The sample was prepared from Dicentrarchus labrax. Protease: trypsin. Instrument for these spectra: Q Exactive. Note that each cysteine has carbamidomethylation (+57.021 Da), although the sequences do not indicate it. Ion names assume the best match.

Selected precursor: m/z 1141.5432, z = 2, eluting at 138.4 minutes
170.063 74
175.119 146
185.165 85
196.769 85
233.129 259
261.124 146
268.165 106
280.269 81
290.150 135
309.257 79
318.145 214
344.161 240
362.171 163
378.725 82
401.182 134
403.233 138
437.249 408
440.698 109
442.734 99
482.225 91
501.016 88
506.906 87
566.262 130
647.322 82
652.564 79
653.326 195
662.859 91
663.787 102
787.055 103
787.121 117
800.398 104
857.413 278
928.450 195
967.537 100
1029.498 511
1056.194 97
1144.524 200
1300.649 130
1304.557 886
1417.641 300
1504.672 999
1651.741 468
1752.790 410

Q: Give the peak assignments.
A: {"y(1)": 175.119, "y(3)": 437.249, "y(5)": 653.326, "y(6)": 800.398, "y(7)": 857.413, "y(8)": 928.450, "y(9)": 1029.498, "y(10)": 1144.524, "y(11)": 1304.557, "y(12)": 1417.641, "y(13)": 1504.672, "y(14)": 1651.741, "y(15)": 1752.790, "a(2)": 185.165, "int(PY-CO)": 233.129, "int(PY)": 261.124, "int(LGP)": 268.165, "int(GPY)": 318.145, "int(PYT-H2O)": 344.161, "int(PYT)": 362.171}

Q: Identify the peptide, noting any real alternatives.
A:
1. VLGPYTFSICDTAGFTDYVR: 0.99